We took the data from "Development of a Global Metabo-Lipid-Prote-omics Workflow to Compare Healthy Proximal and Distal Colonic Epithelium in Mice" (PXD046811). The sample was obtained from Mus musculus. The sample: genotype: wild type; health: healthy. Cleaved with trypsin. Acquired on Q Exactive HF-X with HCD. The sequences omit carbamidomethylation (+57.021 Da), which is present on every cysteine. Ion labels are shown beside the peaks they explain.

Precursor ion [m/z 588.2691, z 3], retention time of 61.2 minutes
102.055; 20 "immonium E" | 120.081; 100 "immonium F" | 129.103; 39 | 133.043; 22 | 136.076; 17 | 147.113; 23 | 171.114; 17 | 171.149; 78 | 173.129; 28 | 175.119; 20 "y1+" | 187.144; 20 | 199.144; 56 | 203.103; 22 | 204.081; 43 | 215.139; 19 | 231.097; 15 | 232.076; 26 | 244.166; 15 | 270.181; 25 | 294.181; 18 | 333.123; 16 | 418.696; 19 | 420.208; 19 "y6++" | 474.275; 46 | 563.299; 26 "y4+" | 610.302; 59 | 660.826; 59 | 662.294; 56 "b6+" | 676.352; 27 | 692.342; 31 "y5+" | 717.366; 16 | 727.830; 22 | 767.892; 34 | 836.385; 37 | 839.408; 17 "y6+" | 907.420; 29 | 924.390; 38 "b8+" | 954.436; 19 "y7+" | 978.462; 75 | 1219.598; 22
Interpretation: RMTGSEFDFEEMKR, probability 0.90
Modifications: none; Elemental formula: C74H115N21O25S2; Precursor mass error: +2.3 ppm; Backbone bonds with an ion: 6 of 13; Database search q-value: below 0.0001; Organism: Mus musculus; Stretches of unproven order: R1-E6, E11-K13
Looks chimeric with: VVAACAMPVMK, 2+, precursor 588.80. Ions: y1+ 147.113, b2+ 199.144, b3+ 270.181, y4+ 474.275, y6+ 676.352, y7+ 836.385, y8+ 907.420, y9+ 978.462